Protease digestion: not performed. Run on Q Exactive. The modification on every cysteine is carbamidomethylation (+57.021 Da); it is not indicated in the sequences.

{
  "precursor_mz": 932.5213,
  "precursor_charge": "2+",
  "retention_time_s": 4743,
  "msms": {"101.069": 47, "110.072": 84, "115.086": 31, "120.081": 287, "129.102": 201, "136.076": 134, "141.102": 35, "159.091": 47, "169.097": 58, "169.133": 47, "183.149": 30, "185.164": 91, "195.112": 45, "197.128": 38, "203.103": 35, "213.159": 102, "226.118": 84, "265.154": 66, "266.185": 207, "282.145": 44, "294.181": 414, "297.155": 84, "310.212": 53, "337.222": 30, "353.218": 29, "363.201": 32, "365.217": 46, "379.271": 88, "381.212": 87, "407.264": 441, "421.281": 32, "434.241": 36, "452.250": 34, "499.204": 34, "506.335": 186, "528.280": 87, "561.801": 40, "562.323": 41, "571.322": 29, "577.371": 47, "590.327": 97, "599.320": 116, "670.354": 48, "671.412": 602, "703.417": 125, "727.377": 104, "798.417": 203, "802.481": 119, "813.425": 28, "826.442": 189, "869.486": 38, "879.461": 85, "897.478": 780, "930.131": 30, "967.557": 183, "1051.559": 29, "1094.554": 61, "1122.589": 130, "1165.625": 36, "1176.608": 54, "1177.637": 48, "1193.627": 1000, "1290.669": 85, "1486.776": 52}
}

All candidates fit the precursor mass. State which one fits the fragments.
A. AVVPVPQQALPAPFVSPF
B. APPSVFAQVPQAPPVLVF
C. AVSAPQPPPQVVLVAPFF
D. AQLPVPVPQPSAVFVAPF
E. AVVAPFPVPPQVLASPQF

Final answer: B, APPSVFAQVPQAPPVLVF. Series b and y, matched ions: 0 for A, 12 for B, 0 for C, 1 for D and 0 for E.

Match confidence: 0.98
Matched peaks: 101.069 is imm Q; 120.081 is imm F; 141.102 is a2; 169.097 is b2; 169.133 is internal VP-CO; 185.164 is internal VL-CO; 195.112 is internal PP; 197.128 is internal VP; 213.159 is internal VL; 226.118 is internal PQ; 265.154 is y2; 282.145 is internal PPS; 294.181 is internal PPV; 297.155 is internal PQA; 310.212 is internal PVL; 365.217 is internal APPV; 381.212 is internal PPSV; 407.264 is internal PPVL; 434.241 is b5-H2O; 452.250 is b5; 506.335 is internal PPVLV; 528.280 is internal PPSVF; 571.322 is a6; 590.327 is internal PQAPPV; 599.320 is b6; 670.354 is b7; 671.412 is y6; 798.417 is b8; 869.486 is a9; 879.461 is b9-H2O; 897.478 is b9; 967.557 is y9; 1122.589 is b11; 1176.608 is b12-NH3; 1193.627 is b12; 1290.669 is b13